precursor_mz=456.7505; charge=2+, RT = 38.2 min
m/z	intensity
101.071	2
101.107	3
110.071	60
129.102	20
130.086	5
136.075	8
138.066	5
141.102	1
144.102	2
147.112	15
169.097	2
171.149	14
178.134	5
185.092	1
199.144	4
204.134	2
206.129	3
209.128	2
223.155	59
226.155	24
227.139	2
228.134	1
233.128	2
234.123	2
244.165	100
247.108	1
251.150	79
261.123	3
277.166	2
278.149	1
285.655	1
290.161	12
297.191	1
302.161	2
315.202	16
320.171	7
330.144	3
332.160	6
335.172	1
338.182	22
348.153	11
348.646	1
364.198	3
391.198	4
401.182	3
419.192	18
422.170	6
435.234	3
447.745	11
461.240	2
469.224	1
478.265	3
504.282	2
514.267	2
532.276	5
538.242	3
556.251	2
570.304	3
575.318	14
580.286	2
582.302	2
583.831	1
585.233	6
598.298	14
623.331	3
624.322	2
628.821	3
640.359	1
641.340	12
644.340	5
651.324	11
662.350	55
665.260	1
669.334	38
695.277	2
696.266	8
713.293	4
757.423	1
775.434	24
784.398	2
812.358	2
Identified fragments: 101.107 [imm K] | 110.071 [imm H] | 129.102 [y1-H2O] | 130.086 [y1-NH3] | 136.075 [imm Y] | 141.102 [AP-CO internal] | 147.112 [y1] | 169.097 [AP internal] | 185.092 [SP internal] | 223.155 [a2] | 226.155 [y2-H2O] | 227.139 [y2-NH3] | 233.128 [PY-CO internal] | 244.165 [y2] | 251.150 [b2] | 261.123 [PY internal] | 297.191 [y3-H2O] | 315.202 [y3] | 320.171 [b3-H2O] | 330.144 [SPY-H2O internal] | 332.160 [PYA internal] | 335.172 [b6²⁺] | 338.182 [b3] | 348.153 [SPY internal] | 419.192 [SPYA internal] | 435.234 [b4] | 447.745 [prec-H2O²⁺] | 461.240 [y4-NH3] | 478.265 [y4] | 570.304 [a5] | 575.318 [y5] | 580.286 [b5-H2O] | 598.298 [b5] | 641.340 [a6] | 644.340 [y6-H2O] | 651.324 [b6-H2O] | 662.350 [y6] | 669.334 [b6] | 757.423 [y7-H2O] | 775.434 [y7]
Peptide call: HLSPYAPK
Confidence: 99%
Modified residues: none
Chemical formula: C43H65N11O11
Calculated mass: 911.4865 Da
Precursor mass error: -0.1 ppm
Intensity explained: 84%
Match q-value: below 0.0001

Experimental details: Experimental condition: material: cell lysate; treatment: vehicle (DMSO); time: 4 h. The protease used was trypsin. The mass spectrometer used for acquisition was Orbitrap Fusion.